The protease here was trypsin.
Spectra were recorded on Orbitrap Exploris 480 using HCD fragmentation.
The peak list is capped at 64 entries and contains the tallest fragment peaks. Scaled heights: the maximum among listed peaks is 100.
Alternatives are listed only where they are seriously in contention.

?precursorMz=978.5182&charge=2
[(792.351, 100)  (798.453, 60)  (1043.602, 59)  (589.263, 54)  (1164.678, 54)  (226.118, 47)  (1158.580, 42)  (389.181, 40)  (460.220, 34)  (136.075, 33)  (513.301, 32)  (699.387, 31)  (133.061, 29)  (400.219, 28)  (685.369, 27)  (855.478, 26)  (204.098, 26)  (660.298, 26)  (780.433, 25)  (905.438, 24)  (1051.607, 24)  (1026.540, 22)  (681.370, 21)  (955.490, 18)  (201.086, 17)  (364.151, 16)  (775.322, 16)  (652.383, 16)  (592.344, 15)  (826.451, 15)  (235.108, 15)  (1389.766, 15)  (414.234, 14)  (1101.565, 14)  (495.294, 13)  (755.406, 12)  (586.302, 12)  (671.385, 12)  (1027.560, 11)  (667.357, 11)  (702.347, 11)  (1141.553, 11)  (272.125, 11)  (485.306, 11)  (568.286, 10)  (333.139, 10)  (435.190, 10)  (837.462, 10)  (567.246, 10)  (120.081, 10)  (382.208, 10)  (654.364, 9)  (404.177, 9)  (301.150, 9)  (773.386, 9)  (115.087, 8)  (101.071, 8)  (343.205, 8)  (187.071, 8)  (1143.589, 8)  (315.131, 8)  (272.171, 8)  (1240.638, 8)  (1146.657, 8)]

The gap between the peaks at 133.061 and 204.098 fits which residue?
The observed gap, 71.037, agrees with the residue mass of alanine (A), 71.037.

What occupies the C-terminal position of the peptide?
N (asparagine).

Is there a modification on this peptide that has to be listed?
The answer is no.

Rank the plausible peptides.
- IAGTAVWVGPVLPQYAEAN: 0.99

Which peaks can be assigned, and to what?
101.071 is imm Q, 133.061 is y1, 136.075 is imm Y, 187.071 is y2-NH3, 201.086 is int(AE), 204.098 is y2, 226.118 is int(PQ), 235.108 is int(YA), 272.125 is int(AEA), 301.150 is int(AGTA), 315.131 is y3-H2O, 333.139 is y3, 364.151 is int(YAE), 389.181 is int(PQY), 404.177 is y4, 414.234 is b5, 435.190 is int(YAEA), 460.220 is int(PQYA), 485.306 is a6, 495.294 is b6-H2O, 513.301 is b6, 567.246 is y5, 589.263 is int(PQYAE), 660.298 is int(PQYAEA), 671.385 is a7, 681.370 is b7-H2O, 699.387 is b7, 775.322 is y7-NH3, 780.433 is b8-H2O, 792.351 is y7, 798.453 is b8, 837.462 is b9-H2O, 855.478 is b9, 905.438 is y8, 1051.607 is b11, 1101.565 is y10, 1141.553 is y11-NH3, 1146.657 is b12-H2O, 1158.580 is y11, 1164.678 is b12, 1240.638 is y12-NH3, 1389.766 is b14

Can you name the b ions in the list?
b5, b6, b7, b8, b9, b11, b12 and b14.

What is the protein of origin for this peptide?
Cationic solute-binding component of ABC transporter (RL3052, Q1MET5, Rhizobium johnstonii), residues 67 to 85 (other genes whose proteins hold it: 10).

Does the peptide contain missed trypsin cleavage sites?
None.

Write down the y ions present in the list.
y1, y2, y3, y4, y5, y7, y8, y10 and y11.